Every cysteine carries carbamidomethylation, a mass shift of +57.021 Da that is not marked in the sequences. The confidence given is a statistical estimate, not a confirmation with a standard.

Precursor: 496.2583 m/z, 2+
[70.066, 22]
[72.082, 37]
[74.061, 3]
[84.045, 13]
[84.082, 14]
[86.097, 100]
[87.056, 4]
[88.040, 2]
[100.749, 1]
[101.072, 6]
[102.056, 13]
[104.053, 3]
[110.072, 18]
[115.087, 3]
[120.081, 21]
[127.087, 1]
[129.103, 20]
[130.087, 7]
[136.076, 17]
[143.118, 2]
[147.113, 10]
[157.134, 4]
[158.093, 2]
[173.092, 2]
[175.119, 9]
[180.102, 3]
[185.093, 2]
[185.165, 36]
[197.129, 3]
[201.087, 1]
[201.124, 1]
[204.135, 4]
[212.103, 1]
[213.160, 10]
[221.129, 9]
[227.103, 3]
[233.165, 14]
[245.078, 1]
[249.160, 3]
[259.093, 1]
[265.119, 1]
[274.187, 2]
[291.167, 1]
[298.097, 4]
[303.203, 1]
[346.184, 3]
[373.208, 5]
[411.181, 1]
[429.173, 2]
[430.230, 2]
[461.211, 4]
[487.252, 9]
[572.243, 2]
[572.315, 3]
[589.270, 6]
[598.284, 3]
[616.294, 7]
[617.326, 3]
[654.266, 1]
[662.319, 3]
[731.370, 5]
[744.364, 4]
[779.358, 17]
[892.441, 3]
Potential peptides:
#1 VLYEGGPEK (confident)
Elemental formula: C45H70N10O15 | Theoretical neutral mass: 990.5022 Da | Matched intensity: 67% | Backbone bonds with an ion: 7 of 8 | Stretches of unproven order: P7-E8
Peak assignments:
m/z 147.113: y1
m/z 373.208: y3
m/z 430.230: y4
m/z 487.252: y5
m/z 616.294: y6
m/z 779.358: y7
m/z 892.441: y8
m/z 213.160: b2
m/z 129.103: y1-H2O
m/z 130.087: y1-NH3
m/z 598.284: y6-H2O
m/z 185.165: a2
m/z 212.103: int(GGP)
m/z 227.103: int(PE)
m/z 70.066: imm(P)
m/z 72.082: imm(V)
m/z 84.045: imm(E-H2O)
m/z 84.082: imm(K-NH3)
m/z 86.097: imm(L/I)
m/z 102.056: imm(E)
m/z 136.076: imm(Y)

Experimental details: Enzyme: trypsin. Instrument = Q Exactive.